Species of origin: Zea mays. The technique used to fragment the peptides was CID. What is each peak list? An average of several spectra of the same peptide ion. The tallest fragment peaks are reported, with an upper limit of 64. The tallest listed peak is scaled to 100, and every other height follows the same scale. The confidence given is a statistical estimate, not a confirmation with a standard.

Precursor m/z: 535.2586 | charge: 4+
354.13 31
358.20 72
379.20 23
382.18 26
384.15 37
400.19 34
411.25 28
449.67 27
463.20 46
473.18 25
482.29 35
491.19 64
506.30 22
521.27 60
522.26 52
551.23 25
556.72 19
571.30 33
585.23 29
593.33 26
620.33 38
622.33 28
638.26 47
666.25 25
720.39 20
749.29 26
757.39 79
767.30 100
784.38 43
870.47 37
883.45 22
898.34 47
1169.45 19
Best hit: TDHHFEMVDGVIHVYPNK, almost certain, 99%
Labelled peaks: 767.30 -> b6+, 757.39 -> y6+, 358.20 -> y3+, 491.19 -> b4+, 521.27 -> y4+, 898.34 -> b7+, 638.26 -> b5+, 463.20 -> a4+, 620.33 -> y5+, 870.47 -> y7+, 384.15 -> b6++, 400.19 -> internal-HVY, 571.30 -> y10++, 354.13 -> b3+, 585.23 -> b10++, 449.67 -> b7++, 749.29 -> b6-H2O+, 551.23 -> internal-HHFE, 473.18 -> b4-H2O+, 379.20 -> y6++, 556.72 -> b9++, 1169.45 -> b10+